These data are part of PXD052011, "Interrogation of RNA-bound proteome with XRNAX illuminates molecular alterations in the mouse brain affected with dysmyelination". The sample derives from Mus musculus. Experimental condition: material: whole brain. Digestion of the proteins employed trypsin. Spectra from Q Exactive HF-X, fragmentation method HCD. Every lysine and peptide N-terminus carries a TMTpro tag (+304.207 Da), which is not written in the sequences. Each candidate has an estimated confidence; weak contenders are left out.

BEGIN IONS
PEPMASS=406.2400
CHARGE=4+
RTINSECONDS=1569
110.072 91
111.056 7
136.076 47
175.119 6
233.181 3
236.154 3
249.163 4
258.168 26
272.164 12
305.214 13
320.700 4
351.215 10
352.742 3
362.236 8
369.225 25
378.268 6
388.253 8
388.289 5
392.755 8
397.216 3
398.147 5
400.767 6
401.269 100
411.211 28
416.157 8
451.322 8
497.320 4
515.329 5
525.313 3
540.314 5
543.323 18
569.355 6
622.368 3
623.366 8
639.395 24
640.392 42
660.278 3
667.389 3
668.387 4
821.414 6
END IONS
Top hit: THYDPPRK
Estimated probability: 98%
Modified residues: only the fixed ones | Theoretical neutral mass: 1620.9233 Da | Cleavages seen: 4 of 7 | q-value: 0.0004 | Measured neutral mass: 1620.931 Da
Annotated peaks: 401.27 (y4^2+) | 110.07 (immonium H) | 136.08 (immonium Y) | 411.21 (b4^2+) | 543.32 (b2) | 305.21 (cleaved tag) | 272.16 (b2^2+) | 351.22 (int. PPR) | 451.32 (y1) | 392.76 (y4-NH3^2+) | 416.16 (int. HYD) | 378.27 (a1) | 821.41 (b4) | 515.33 (a2) | 540.31 (y6^2+) | 352.74 (y3^2+) | 525.31 (b2-H2O)